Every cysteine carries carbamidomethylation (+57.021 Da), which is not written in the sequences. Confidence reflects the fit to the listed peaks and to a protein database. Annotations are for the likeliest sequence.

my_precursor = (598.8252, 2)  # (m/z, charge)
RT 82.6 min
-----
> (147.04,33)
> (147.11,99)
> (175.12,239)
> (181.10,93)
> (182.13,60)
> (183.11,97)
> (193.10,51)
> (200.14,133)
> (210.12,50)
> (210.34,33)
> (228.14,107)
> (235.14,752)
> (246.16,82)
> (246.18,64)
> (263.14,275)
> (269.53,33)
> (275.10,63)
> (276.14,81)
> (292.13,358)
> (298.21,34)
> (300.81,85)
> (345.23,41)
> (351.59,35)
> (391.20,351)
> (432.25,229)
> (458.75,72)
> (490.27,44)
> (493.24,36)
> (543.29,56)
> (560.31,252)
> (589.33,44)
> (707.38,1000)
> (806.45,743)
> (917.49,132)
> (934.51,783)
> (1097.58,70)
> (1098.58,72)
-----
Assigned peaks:
- 175.12: y1
- 200.14: internal-QV-CO
- 228.14: internal-QV
- 235.14: a2
- 246.16: y2
- 263.14: b2
- 276.14: internal-FQ
- 292.13: internal-YQ
- 345.23: y3
- 391.20: b3
- 432.25: y4
- 458.75: y8-H2O++
- 490.27: b4
- 543.29: y5-NH3
- 560.31: y5
- 707.38: y6
- 806.45: y7
- 917.49: y8-NH3
- 934.51: y8
- 1097.58: y9
- 1098.58: y9 isotope
Proposed peptides:
1. VYQVFQSVAR (almost certain, 99%)
Modified residues: none; Chemical formula: C55H85N15O15; Mass error: +0.7 ppm; Backbone bonds with an ion: 9 of 9; Order not fixed by the main ion series: none

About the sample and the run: The sample material stems from Rattus norvegicus. Experimental condition: strain: Sprague-Dawley; material: liver; treatment: none (standard diet alone); dose: 0 mg/kg body weight; medium: standard diet; time: 12 weeks. The protein sample was treated with trypsin for digestion. Instrument: Q Exactive; fragmentation: HCD.